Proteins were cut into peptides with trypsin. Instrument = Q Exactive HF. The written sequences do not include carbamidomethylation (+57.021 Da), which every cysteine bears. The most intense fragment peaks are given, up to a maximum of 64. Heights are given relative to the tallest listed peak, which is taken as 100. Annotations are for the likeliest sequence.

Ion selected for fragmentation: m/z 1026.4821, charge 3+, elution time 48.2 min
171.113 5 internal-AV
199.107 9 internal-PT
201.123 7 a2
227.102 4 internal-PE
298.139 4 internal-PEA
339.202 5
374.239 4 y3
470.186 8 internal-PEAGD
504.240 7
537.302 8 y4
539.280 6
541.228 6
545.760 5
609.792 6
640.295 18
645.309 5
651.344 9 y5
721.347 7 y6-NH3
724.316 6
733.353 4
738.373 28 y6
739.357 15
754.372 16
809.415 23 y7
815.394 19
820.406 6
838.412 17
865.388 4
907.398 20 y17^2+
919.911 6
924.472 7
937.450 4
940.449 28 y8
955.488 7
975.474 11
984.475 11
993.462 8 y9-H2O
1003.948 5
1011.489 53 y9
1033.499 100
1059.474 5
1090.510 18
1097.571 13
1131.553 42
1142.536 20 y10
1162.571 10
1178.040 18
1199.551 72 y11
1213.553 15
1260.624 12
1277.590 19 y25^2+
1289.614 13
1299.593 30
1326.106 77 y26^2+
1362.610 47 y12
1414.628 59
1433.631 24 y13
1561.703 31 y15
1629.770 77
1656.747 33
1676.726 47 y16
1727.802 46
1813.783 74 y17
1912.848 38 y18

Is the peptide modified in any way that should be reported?
The answer is no.

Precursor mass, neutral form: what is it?
The neutral mass is 3076.424 Da, from (m/z − 1.00728) × 3.

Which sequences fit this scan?
DLPTPEAGDAVVVHDAGAYGMAMASNYNLK (confident)